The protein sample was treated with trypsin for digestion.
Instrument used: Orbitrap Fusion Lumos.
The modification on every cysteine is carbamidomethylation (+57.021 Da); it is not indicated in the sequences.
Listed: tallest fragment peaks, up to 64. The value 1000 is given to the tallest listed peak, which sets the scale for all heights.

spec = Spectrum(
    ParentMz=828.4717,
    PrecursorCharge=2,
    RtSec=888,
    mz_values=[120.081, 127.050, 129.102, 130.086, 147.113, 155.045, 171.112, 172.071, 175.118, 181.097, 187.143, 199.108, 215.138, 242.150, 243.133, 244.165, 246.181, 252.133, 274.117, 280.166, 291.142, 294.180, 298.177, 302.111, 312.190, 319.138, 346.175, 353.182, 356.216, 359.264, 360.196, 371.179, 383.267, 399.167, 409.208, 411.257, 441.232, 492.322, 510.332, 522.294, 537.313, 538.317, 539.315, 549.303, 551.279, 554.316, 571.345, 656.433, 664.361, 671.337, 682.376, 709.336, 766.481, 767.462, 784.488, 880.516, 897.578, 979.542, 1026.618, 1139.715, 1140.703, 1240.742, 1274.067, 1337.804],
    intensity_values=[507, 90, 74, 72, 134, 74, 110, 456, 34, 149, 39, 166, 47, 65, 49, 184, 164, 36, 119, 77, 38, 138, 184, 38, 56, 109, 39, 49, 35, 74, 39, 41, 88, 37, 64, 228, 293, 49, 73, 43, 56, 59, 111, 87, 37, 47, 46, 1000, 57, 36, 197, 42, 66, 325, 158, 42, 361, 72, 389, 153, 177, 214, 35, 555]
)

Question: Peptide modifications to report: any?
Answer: No, nothing to report.

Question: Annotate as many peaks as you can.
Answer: 120.08 F immonium, 129.10 y1-H2O, 130.09 y1-NH3, 147.11 y1, 155.05 b2-NH3, 171.11 PT-CO internal, 172.07 b2, 181.10 PT-H2O internal, 187.14 TL-CO internal, 199.11 PT internal, 215.14 TL internal, 242.15 LQ internal, 243.13 LE internal, 246.18 y2, 280.17 PSL-H2O internal, 291.14 a3, 294.18 PTL-H2O internal, 298.18 PSL internal, 302.11 b3-NH3, 312.19 PTL internal, 319.14 b3, 346.18 FPT internal, 356.22 LEL internal, 359.26 y3, 399.17 b4-NH3, 411.26 PSLI internal, 441.23 PTLE internal, 554.32 PTLEL internal, 656.43 y6, 682.38 PTLELQ internal, 766.48 y7-H2O, 767.46 y7-NH3, 784.49 y7, 897.58 y8, 1026.62 y9, 1240.74 y11, 1337.80 y12

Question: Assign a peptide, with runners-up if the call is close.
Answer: GNFPTLELQPSLIVK - 0.99

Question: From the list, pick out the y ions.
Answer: y1, y2, y3, y6, y7, y8, y9, y11 and y12.

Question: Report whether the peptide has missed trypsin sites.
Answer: Zero.

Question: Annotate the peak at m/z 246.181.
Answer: At m/z 246.181 the ion is y2, which denotes the last 2 residues (VK), charge 1+.

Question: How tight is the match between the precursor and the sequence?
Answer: Calc. m/z 828.4720, error -0.3 ppm.